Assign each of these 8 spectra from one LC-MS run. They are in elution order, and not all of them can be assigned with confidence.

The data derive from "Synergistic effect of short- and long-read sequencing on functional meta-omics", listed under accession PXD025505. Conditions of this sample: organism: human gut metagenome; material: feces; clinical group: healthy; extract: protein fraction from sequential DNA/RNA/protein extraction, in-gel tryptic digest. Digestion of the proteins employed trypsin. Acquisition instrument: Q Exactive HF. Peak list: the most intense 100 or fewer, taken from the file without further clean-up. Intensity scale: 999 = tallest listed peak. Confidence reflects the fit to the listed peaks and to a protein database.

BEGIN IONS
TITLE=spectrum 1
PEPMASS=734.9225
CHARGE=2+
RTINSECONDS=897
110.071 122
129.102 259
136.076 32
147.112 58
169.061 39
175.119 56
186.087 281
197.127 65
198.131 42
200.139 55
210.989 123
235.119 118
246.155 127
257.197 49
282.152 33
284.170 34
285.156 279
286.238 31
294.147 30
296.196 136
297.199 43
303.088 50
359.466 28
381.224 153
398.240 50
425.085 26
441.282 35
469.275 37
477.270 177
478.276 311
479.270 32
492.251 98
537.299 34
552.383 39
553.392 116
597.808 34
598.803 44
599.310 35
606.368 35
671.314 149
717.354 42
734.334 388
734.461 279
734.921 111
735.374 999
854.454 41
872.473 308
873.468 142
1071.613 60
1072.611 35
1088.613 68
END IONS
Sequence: GQVLAKPGTVHPHK [very strong]
Theoretical neutral mass: 1467.8310 Da
Intensity explained: 33%
Cleavages seen: 8 of 13
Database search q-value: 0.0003
Order not shown by the fragments: G1-Q2, P7-H11
Identified fragments:
y8+ 872.473
b2+ 186.087
b3+ 285.156
y1-H2O+ 129.102
y3+ 381.224
immonium H 110.071
precursor++ 734.921
b11+ 1088.613
y10+ 1071.613
y1+ 147.112
b4+ 398.240
y8-H2O+ 854.454
b2-NH3+ 169.061
b5+ 469.275
a5+ 441.282
y10+ isotope 1072.611
y2+ 284.170

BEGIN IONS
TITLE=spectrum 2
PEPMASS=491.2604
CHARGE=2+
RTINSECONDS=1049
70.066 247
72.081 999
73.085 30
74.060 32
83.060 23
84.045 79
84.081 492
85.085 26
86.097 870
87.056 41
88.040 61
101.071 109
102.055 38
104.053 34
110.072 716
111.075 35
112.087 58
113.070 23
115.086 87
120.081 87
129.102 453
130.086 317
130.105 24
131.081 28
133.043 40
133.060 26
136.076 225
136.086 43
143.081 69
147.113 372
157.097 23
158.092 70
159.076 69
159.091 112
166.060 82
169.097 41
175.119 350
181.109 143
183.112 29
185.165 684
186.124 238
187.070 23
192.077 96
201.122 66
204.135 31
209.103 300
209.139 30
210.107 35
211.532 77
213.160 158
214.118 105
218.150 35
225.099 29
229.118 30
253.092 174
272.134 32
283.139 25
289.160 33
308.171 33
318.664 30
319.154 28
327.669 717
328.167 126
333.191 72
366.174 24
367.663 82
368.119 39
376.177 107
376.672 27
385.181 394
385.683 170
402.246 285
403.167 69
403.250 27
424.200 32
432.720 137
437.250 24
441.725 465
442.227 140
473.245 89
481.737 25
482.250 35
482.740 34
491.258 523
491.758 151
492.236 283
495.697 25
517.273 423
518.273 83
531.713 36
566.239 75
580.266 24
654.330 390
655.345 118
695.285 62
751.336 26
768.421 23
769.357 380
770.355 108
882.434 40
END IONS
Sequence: VLDHDINR [very strong]
Theoretical neutral mass: 980.5039 Da
Intensity explained: 63%
Cleavages seen: 7 of 7
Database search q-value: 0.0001
Order not shown by the fragments: none
Identified fragments:
immonium V 72.081
immonium L/I 86.097
y5++ 327.669
immonium H 110.072
a2+ 185.165
precursor++ 491.258
y7++ 441.725
y4+ 517.273
y6++ 385.181
y5+ 654.330
y6+ 769.357
y1+ 175.119
y3+ 402.246
internal DH 253.092
y6++ isotope 385.683
b2+ 213.160
precursor++ isotope 491.758
y7++ isotope 442.227
y7-H2O++ 432.720
y6+ isotope 770.355
y6-H2O++ 376.177
y4+ isotope 518.273
y1-NH3+ 158.092
internal LD-CO 201.122
immonium D 88.040
immonium R-NH3 112.087
immonium N 87.056
y7+ 882.434
internal DHD 368.119
precursor-H2O++ 482.250
immonium H isotope 111.075
precursor-NH3++ 482.740
y2+ 289.160
y2-NH3+ 272.134
immonium V isotope 73.085
internal LD 229.118
y5-H2O++ 318.664
internal DH-CO 225.099
y5-NH3++ 319.154
y6-NH3++ 376.672
y3+ isotope 403.250
y6-H2O+ 751.336
internal LDH 366.174
b5+ 580.266

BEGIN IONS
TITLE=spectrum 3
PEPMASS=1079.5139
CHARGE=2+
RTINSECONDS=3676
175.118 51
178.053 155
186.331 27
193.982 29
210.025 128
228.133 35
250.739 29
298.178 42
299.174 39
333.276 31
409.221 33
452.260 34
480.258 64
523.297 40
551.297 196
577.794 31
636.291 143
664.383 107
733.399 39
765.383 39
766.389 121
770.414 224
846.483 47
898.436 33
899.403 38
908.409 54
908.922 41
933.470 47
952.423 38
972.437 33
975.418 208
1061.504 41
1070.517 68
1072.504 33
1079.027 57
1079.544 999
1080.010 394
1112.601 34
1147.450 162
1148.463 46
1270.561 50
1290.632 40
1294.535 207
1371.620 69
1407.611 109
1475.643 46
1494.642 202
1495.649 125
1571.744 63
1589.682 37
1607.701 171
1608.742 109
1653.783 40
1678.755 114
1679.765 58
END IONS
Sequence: ALASHALSIFGDHSDVMAC(cam)R [very strong]
Theoretical neutral mass: 2157.0095 Da
Intensity explained: 42%
Cleavages seen: 10 of 19
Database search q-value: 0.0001
Order not shown by the fragments: A1-S4, G11-D12, H13-D15, V16-C19
Identified fragments:
y8+ 975.418
y11+ 1294.535
y13+ 1494.642
b6+ 551.297
y14+ 1607.701
y10+ 1147.450
y5+ 636.291
y13+ isotope 1495.649
y15+ 1678.755
y12+ 1407.611
b7+ 664.383
precursor-H2O++ 1070.517
b5+ 480.258
y15+ isotope 1679.765
y16++ 908.409
y1+ 175.118
b9-H2O+ 846.483
y10+ isotope 1148.463
a6+ 523.297
b8-H2O+ 733.399
y16-H2O++ 899.403
a5+ 452.260
internal LASH 409.221

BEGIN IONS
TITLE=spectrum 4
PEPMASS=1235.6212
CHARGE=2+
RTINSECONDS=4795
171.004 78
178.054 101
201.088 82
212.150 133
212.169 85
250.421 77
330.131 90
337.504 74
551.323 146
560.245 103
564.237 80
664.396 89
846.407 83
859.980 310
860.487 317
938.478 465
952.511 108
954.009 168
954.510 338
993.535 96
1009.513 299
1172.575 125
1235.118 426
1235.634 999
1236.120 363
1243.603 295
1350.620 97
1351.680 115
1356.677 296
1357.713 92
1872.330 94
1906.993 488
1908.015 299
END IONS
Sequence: EAEAYPGPSLVIAYAPC(cam)INHGLK [strong]
Theoretical neutral mass: 2469.2362 Da
Intensity explained: 39%
Cleavages seen: 8 of 22
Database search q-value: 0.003
Order not shown by the fragments: E1-A2, A4-Y5, P6-V11, P16-K23
Identified fragments:
y18+ 1906.993
y8+ 938.478
y18++ isotope 954.510
y9+ 1009.513
y12+ 1356.677
y11+ 1243.603
y18++ 954.009
y10+ 1172.575
b3+ 330.131
b2+ 201.088
b5+ 564.237

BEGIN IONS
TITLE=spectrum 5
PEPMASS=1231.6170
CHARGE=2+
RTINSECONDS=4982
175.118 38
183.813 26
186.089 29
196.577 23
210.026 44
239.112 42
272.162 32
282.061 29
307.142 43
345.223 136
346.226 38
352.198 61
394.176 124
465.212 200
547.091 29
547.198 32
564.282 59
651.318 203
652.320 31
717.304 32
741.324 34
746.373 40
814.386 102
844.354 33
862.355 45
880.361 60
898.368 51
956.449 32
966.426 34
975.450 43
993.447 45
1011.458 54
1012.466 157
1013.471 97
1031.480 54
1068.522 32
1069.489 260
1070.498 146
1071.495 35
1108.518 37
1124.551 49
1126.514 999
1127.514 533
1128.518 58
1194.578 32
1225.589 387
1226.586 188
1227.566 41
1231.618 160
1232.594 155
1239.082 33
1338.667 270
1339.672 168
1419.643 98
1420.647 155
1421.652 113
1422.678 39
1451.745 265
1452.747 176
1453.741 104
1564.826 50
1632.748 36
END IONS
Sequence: GITSSSSDYILLVGGPTYSVASC(cam)K [strong]
Theoretical neutral mass: 2461.2047 Da
Intensity explained: 75%
Cleavages seen: 14 of 23
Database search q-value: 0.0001
Order not shown by the fragments: G1-T3, S4-Y9, P16-T17, C23-K24
Identified fragments:
y11+ 1126.514
y11+ isotope 1127.514
y12+ 1225.589
y13+ 1338.667
y14+ 1451.745
y10+ 1069.489
y6+ 651.318
y4+ 465.212
y12+ isotope 1226.586
y14+ isotope 1452.747
y13+ isotope 1339.672
y9+ 1012.466
y10+ isotope 1070.498
y3+ 394.176
y14+ 2nd isotope 1453.741
y7+ 814.386
y9+ isotope 1013.471
b9-H2O+ 880.361
y5+ 564.282
y11+ 2nd isotope 1128.518
b10+ 1011.458
b9+ 898.368
y15+ 1564.826
b11+ 1124.551
b10-H2O+ 993.447
y2+ 307.142
y11-H2O+ 1108.518
y10+ 2nd isotope 1071.495
b3+ 272.162
b8-H2O+ 717.304
y23-NH3++ 1194.578
y6+ isotope 652.320

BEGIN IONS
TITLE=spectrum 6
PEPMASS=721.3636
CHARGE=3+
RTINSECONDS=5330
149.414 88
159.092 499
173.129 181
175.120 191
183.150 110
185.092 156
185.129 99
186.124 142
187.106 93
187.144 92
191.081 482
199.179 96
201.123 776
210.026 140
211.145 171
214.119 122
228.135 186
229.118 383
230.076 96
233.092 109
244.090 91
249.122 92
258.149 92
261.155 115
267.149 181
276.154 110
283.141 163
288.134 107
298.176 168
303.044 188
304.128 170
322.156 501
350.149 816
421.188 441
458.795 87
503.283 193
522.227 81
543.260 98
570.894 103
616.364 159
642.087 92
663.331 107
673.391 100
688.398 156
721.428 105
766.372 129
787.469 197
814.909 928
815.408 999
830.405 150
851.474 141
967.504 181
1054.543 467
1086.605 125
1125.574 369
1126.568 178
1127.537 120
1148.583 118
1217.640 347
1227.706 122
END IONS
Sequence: YWAIPGQEGYMHILGGLEK [moderate]; else YWALPGQEGYMHILGGLEK [very weak]
I/L variants: identical fragment masses.
Identified fragments for the leading candidate:
y15++ isotope 815.408
y15++ 814.909
b2+ 350.149
a2+ 322.156
immonium W 159.092
b3+ 421.188
y11+ 1217.640
y5+ 503.283
internal LGG 228.135
internal PGQ 283.141
y6+ 616.364
b14++ 830.405
y14++ 766.372
y2+ 276.154
y2-H2O+ 258.149

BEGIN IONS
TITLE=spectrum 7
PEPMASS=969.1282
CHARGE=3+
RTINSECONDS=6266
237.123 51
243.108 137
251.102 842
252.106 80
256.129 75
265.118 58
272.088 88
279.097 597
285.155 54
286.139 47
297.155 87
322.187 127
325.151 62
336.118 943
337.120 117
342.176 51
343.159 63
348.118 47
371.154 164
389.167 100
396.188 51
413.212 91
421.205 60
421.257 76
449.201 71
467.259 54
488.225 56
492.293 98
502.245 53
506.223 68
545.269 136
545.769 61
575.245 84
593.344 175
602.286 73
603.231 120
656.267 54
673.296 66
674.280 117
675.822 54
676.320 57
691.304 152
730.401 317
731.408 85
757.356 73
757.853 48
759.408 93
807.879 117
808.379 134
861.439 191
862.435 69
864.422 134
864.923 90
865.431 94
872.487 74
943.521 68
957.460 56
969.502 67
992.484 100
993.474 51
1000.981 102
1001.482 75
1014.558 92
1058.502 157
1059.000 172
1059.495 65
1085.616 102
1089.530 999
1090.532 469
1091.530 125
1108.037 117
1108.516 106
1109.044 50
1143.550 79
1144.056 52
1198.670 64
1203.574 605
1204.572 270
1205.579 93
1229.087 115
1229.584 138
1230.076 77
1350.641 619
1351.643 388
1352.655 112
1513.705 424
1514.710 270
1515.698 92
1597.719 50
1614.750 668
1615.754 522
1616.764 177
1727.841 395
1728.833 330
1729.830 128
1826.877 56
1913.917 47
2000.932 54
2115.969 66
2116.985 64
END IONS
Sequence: DYGLGNAVDSSVITYFNPMMHTAVFR [very strong]
Theoretical neutral mass: 2904.3575 Da
Intensity explained: 88%
Cleavages seen: 22 of 25
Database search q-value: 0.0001
Order not shown by the fragments: D1-Y2, S11-V12, F25-R26
Identified fragments:
y9+ 1089.530
b3+ 336.118
a2+ 251.102
y13+ 1614.750
y11+ 1350.641
y10+ 1203.574
b2+ 279.097
y13+ isotope 1615.754
y9+ isotope 1090.532
y12+ 1513.705
y14+ 1727.841
y11+ isotope 1351.643
y14+ isotope 1728.833
y6+ 730.401
y12+ isotope 1514.710
y10+ isotope 1204.572
y7+ 861.439
y13+ 2nd isotope 1616.764
y5+ 593.344
y18++ isotope 1059.000
y18++ 1058.502
b7+ 691.304
y22++ isotope 1229.584
internal GNA 243.108
y9++ 545.269
y14++ 864.422
y13++ isotope 808.379
y14+ 2nd isotope 1729.830
y2+ 322.187
y9+ 2nd isotope 1091.530
b6-NH3+ 603.231
b3+ isotope 337.120
b7-NH3+ 674.280
y19++ 1108.037
y13++ 807.879
y22++ 1229.087
y11+ 2nd isotope 1352.655
y17++ 1000.981
internal VDSS 389.167
y8+ 992.484
y4+ 492.293
y14++ 2nd isotope 865.431
y10+ 2nd isotope 1205.579
y14++ isotope 864.923
y6+ isotope 731.408
a2+ isotope 252.106
y20++ 1143.550
y22++ 2nd isotope 1230.076
y3+ 421.257
y17++ isotope 1001.482
y12++ 757.356
y10++ 602.286
b4+ 449.201
y7+ isotope 862.435
b5+ 506.223
b7-H2O+ 673.296
y18+ 2115.969
y18++ 2nd isotope 1059.495
y18+ isotope 2116.985
y9++ isotope 545.769
a4+ 421.205
internal TY 265.118
y11++ isotope 676.320
y8-NH3++ 488.225
y16++ 957.460
internal LGN 285.155
y11++ 675.822
y20++ isotope 1144.056
internal GLGN 342.176
internal TY-CO 237.123
y13-NH3+ 1597.719
y12++ isotope 757.853
internal AVD 286.139

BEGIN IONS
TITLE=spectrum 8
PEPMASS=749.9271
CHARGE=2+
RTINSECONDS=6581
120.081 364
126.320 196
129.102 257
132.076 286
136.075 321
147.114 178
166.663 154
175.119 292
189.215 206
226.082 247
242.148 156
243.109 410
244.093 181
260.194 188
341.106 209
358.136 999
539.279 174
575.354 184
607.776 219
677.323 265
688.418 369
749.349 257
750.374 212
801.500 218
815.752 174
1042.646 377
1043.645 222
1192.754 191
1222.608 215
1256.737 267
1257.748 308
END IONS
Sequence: NQDVLQILSDLLK [very strong]
Theoretical neutral mass: 1497.8403 Da
Intensity explained: 58%
Cleavages seen: 7 of 12
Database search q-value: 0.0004
Order not shown by the fragments: N1-Q2, L5-Q6, L8-L11
Identified fragments:
b3+ 358.136
b2+ 243.109
y9+ 1042.646
y6+ 688.418
y11+ isotope 1257.748
y11+ 1256.737
y1-H2O+ 129.102
b2-NH3+ 226.082
y9+ isotope 1043.645
y7+ 801.500
b11-NH3+ 1222.608
b3-NH3+ 341.106
y2+ 260.194
internal QD 244.093
y1+ 147.114
internal LQ 242.148